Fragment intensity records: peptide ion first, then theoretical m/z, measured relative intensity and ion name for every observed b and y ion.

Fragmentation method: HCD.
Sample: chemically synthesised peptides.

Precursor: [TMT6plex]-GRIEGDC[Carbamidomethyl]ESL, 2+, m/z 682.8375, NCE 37
<pre>
pic 132.102 / 9 (y1)
pic 219.134 / 15 (y2)
pic 371.724 / 2 (b5++)
pic 429.238 / 100 (b6++)
pic 443.293 / 3 (b2)
pic 509.253 / 11 (b7++)
pic 573.774 / 34 (b8++)
pic 617.290 / 18 (b9++)
pic 685.419 / 3 (b4)
pic 857.468 / 5 (b6)
pic 1146.541 / 3 (b8)
</pre>

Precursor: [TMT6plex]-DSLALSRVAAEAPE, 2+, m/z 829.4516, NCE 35
<pre>
pic 148.060 / 4 (y1)
pic 245.113 / 83 (y2)
pic 316.150 / 11 (y3)
pic 345.197 / 29 (b1)
pic 432.229 / 15 (b2)
pic 486.787 / 14 (b7++)
pic 536.322 / 5 (b8++)
pic 545.313 / 15 (b3)
pic 571.840 / 9 (b9++)
pic 607.359 / 14 (b10++)
pic 616.350 / 17 (b4)
pic 671.880 / 100 (b11++)
pic 707.399 / 58 (b12++)
pic 729.434 / 19 (b5)
pic 755.925 / 11 (b13++)
pic 816.466 / 6 (b6)
pic 929.469 / 5 (y9)
pic 1042.553 / 7 (y10)
pic 1113.590 / 12 (y11)
pic 1213.710 / 3 (b10)
pic 1226.674 / 6 (y12)
pic 1313.706 / 22 (y13)
pic 1342.753 / 15 (b11)
pic 1413.790 / 11 (b12)
</pre>

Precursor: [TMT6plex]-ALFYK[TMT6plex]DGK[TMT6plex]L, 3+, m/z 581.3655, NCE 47
<pre>
pic 132.102 / 1 (y1)
pic 301.207 / 100 (b1)
pic 414.291 / 74 (b2)
pic 489.360 / 8 (y2)
pic 509.837 / 2 (y5++)
pic 546.381 / 54 (y3)
pic 561.360 / 44 (b3)
pic 591.368 / 3 (y6++)
pic 598.858 / 11 (b6++)
pic 661.408 / 18 (y4)
pic 664.903 / 6 (y7++)
pic 721.445 / 2 (y8++)
pic 724.423 / 13 (b4)
pic 1018.666 / 2 (y5)
pic 1181.729 / 2 (y6)
</pre>

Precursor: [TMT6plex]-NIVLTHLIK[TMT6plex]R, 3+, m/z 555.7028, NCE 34
<pre>
pic 175.119 / 12 (y1)
pic 323.234 / 1 (y3++)
pic 344.213 / 9 (b1)
pic 379.776 / 1 (y4++)
pic 448.306 / 4 (y5++)
pic 454.282 / 5 (b6++)
pic 457.297 / 11 (b2)
pic 498.829 / 3 (y6++)
pic 510.824 / 3 (b7++)
pic 555.371 / 34 (y7++)
pic 556.366 / 100 (b3)
pic 567.366 / 1 (b8++)
pic 604.906 / 4 (y8++)
pic 645.461 / 3 (y3)
pic 661.448 / 5 (y9++)
pic 669.450 / 10 (b4)
pic 745.995 / 7 (b9++)
pic 758.545 / 4 (y4)
pic 770.497 / 13 (b5)
pic 895.604 / 3 (y5)
pic 907.556 / 2 (b6)
pic 996.652 / 4 (y6)
pic 1020.640 / 2 (b7)
pic 1109.736 / 3 (y7)
pic 1208.804 / 2 (y8)
</pre>

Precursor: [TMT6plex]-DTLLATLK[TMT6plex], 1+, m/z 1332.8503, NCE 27
<pre>
pic 345.197 / 7 (b1)
pic 376.276 / 74 (y1)
pic 446.245 / 7 (b2)
pic 489.360 / 43 (y2)
pic 559.329 / 24 (b3)
pic 590.407 / 75 (y3)
pic 661.445 / 61 (y4)
pic 672.413 / 69 (b4)
pic 743.450 / 87 (b5)
pic 774.529 / 26 (y5)
pic 844.498 / 85 (b6)
pic 887.613 / 13 (y6)
pic 957.582 / 96 (b7)
pic 988.660 / 100 (y7)
</pre>

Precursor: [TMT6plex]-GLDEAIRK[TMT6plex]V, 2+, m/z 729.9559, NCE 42
<pre>
pic 287.192 / 39 (b1)
pic 400.276 / 22 (b2)
pic 408.287 / 13 (y5++)
pic 472.808 / 36 (y6++)
pic 475.344 / 38 (y2)
pic 492.787 / 5 (b7++)
pic 515.303 / 100 (b3)
pic 530.322 / 5 (y7++)
pic 631.445 / 7 (y3)
pic 644.345 / 36 (b4)
pic 671.416 / 9 (b8++)
pic 715.382 / 35 (b5)
pic 744.529 / 5 (y4)
pic 815.566 / 19 (y5)
pic 828.466 / 19 (b6)
pic 944.609 / 44 (y6)
pic 984.568 / 8 (b7)
pic 1059.636 / 6 (y7)
pic 1172.720 / 6 (y8)
</pre>

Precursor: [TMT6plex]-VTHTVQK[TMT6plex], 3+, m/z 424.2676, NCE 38
<pre>
pic 284.176 / 67 (b3++)
pic 329.239 / 24 (b1)
pic 334.700 / 38 (b4++)
pic 376.276 / 76 (y1)
pic 430.286 / 70 (b2)
pic 504.334 / 100 (y2)
pic 567.345 / 25 (b3)
pic 603.403 / 34 (y3)
pic 704.450 / 12 (y4)
</pre>

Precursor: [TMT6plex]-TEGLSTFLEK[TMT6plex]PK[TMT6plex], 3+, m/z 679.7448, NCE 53
<pre>
pic 331.218 / 50 (b1)
pic 376.276 / 59 (y1)
pic 415.797 / 2 (y3++)
pic 460.260 / 60 (b2)
pic 473.328 / 100 (y2)
pic 517.282 / 87 (b3)
pic 630.366 / 39 (b4)
pic 717.398 / 32 (b5)
pic 818.446 / 15 (b6)
pic 965.514 / 7 (b7)
pic 1078.598 / 2 (b8)
</pre>

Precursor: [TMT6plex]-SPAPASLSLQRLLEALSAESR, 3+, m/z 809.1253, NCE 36
<pre>
pic 175.119 / 30 (y1)
pic 262.151 / 100 (y2)
pic 317.202 / 90 (b1)
pic 485.292 / 30 (b3)
pic 549.263 / 10 (y5)
pic 653.382 / 10 (b5)
pic 669.391 / 10 (b11++)
pic 733.384 / 30 (y7)
pic 740.414 / 10 (b6)
pic 846.996 / 20 (b14++)
pic 853.498 / 10 (b7)
pic 862.427 / 20 (y8)
pic 882.514 / 20 (b15++)
pic 939.057 / 10 (b16++)
pic 940.530 / 10 (b8)
pic 971.042 / 20 (y18++)
pic 975.511 / 20 (y9)
pic 982.573 / 10 (b17++)
pic 1055.087 / 80 (y20++)
pic 1082.612 / 30 (b19++)
pic 1088.595 / 20 (y10)
pic 1126.128 / 10 (b20++)
</pre>

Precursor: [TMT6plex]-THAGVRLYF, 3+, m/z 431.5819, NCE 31
<pre>
pic 166.086 / 29 (y1)
pic 234.642 / 61 (b2++)
pic 270.161 / 7 (b3++)
pic 298.671 / 12 (b4++)
pic 329.150 / 5 (y2)
pic 331.218 / 31 (b1)
pic 348.206 / 2 (b5++)
pic 426.256 / 46 (b6++)
pic 468.277 / 62 (b2)
pic 481.764 / 3 (y8++)
pic 482.798 / 18 (b7++)
pic 539.314 / 2 (b3)
pic 564.330 / 21 (b8++)
pic 596.335 / 3 (b4)
pic 598.335 / 12 (y4)
pic 695.404 / 3 (b5)
pic 697.403 / 16 (y5)
pic 754.425 / 100 (y6)
pic 825.462 / 68 (y7)
</pre>

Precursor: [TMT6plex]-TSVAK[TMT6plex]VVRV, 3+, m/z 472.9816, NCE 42
<pre>
pic 118.086 / 2 (y1)
pic 274.187 / 6 (y2)
pic 331.218 / 9 (b1)
pic 373.256 / 6 (y3)
pic 418.250 / 14 (b2)
pic 450.813 / 5 (y6++)
pic 472.324 / 4 (y4)
pic 473.310 / 100 (b5++)
pic 500.347 / 2 (y7++)
pic 517.318 / 14 (b3)
pic 522.845 / 31 (b6++)
pic 543.863 / 5 (y8++)
pic 572.379 / 14 (b7++)
pic 588.355 / 6 (b4)
pic 900.619 / 2 (y6)
</pre>

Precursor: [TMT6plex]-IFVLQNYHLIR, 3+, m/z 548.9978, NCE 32
<pre>
pic 175.119 / 16 (y1)
pic 269.677 / 12 (y4++)
pic 288.203 / 10 (y2)
pic 343.254 / 10 (b1)
pic 351.208 / 6 (y5++)
pic 401.287 / 24 (y3)
pic 408.230 / 5 (y6++)
pic 472.259 / 2 (y7++)
pic 490.323 / 42 (b2)
pic 528.801 / 3 (y8++)
pic 538.346 / 47 (y4)
pic 589.391 / 100 (b3)
pic 622.853 / 6 (b8++)
pic 651.870 / 1 (y10++)
pic 679.395 / 3 (b9++)
pic 701.409 / 25 (y5)
pic 702.475 / 53 (b4)
pic 735.937 / 2 (b10++)
pic 815.452 / 51 (y6)
pic 830.534 / 19 (b5)
pic 943.511 / 25 (y7)
pic 944.577 / 24 (b6)
pic 1056.595 / 7 (y8)
pic 1107.640 / 7 (b7)
</pre>

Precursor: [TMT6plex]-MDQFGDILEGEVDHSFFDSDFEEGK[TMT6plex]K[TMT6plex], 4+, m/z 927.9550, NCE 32
<pre>
pic 361.211 / 4 (b1)
pic 376.276 / 15 (y1)
pic 395.781 / 15 (y3++)
pic 460.302 / 12 (y4++)
pic 476.238 / 18 (b2)
pic 524.824 / 2 (y5++)
pic 598.358 / 48 (y6++)
pic 604.296 / 12 (b3)
pic 655.871 / 4 (y7++)
pic 677.679 / 44 (y13+++)
pic 699.387 / 42 (y8++)
pic 716.021 / 17 (y14+++)
pic 749.044 / 16 (y15+++)
pic 751.365 / 7 (b4)
pic 756.901 / 19 (y9++)
pic 790.555 / 5 (y3)
pic 792.058 / 5 (y16+++)
pic 808.386 / 4 (b5)
pic 811.065 / 32 (y17+++)
pic 830.435 / 38 (y10++)
pic 854.080 / 9 (y18+++)
pic 891.774 / 8 (y19+++)
pic 903.969 / 66 (y11++)
pic 908.425 / 25 (b14++)
pic 929.469 / 14 (y20+++)
pic 947.485 / 100 (y12++)
pic 951.941 / 26 (b15++)
pic 986.818 / 3 (y22+++)
pic 1016.015 / 39 (y13++)
pic 1025.475 / 7 (b16++)
pic 1035.841 / 3 (y23+++)
pic 1036.497 / 43 (b7)
pic 1048.640 / 2 (y5)
pic 1073.528 / 51 (y14++)
pic 1078.527 / 5 (y24+++)
pic 1099.009 / 4 (b17++)
pic 1111.848 / 5 (b25+++)
pic 1116.870 / 4 (y25+++)
pic 1123.062 / 16 (y15++)
pic 1149.581 / 18 (b8)
pic 1156.523 / 12 (b18++)
pic 1187.584 / 5 (y16++)
pic 1195.709 / 5 (y6)
pic 1216.094 / 25 (y17++)
pic 1257.552 / 16 (b20++)
pic 1278.624 / 20 (b9)
pic 1280.616 / 19 (y18++)
pic 1310.736 / 3 (y7)
pic 1335.645 / 5 (b10)
pic 1337.158 / 6 (y19++)
pic 1395.608 / 2 (b22++)
pic 1397.768 / 5 (y8)
pic 1460.129 / 3 (b23++)
pic 1464.688 / 12 (b11)
pic 1563.756 / 7 (b12)
pic 1678.783 / 17 (b13)
</pre>

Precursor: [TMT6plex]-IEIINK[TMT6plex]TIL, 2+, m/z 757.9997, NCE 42
<pre>
pic 343.254 / 36 (b1)
pic 472.297 / 100 (b2)
pic 585.381 / 77 (b3)
pic 635.910 / 21 (b7++)
pic 692.452 / 6 (b8++)
pic 698.465 / 29 (b4)
pic 703.492 / 12 (y4)
pic 812.508 / 16 (b5)
pic 817.534 / 18 (y5)
pic 930.619 / 13 (y6)
pic 1043.703 / 7 (y7)
pic 1172.745 / 8 (y8)
</pre>